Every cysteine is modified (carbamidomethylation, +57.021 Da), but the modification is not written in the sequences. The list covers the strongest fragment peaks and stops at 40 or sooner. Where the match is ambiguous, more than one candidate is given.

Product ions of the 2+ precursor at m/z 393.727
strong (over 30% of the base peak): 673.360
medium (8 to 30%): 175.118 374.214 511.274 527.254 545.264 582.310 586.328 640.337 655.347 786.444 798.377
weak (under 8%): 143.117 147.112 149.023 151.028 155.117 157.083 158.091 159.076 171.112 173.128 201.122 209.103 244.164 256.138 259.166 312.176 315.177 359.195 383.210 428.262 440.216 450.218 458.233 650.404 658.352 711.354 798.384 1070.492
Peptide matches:
  LSARPDK (confidence 0.85)
Chemical formula: C33H59N11O11 | Matched intensity: 60% | Backbone bonds with an ion: 4 of 6 | Order not shown by the fragments: A3-R4, P5-D6
Annotated peaks: 147.112 = y1, 359.195 = y3, 586.328 = y5, 673.360 = y6, 201.122 = b2, 428.262 = b4, 640.337 = b6, 655.347 = y6-H2O, 173.128 = a2, 244.164 = a3, 786.444 = p, 159.076 = int. SA, 315.177 = int. SAR

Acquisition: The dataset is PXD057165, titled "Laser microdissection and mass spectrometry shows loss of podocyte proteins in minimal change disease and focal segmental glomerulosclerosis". Source organism: Homo sapiens. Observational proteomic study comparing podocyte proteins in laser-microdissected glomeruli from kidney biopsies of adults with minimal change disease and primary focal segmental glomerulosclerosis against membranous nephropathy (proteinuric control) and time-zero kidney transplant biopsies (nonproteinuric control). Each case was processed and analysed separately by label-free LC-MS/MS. Experimental condition: material: kidney glomeruli (laser-microdissected, FFPE biopsy); clinical group: membranous nephropathy. Peptides were produced with trypsin as the protease. The mass spectrometer used for acquisition was Q Exactive.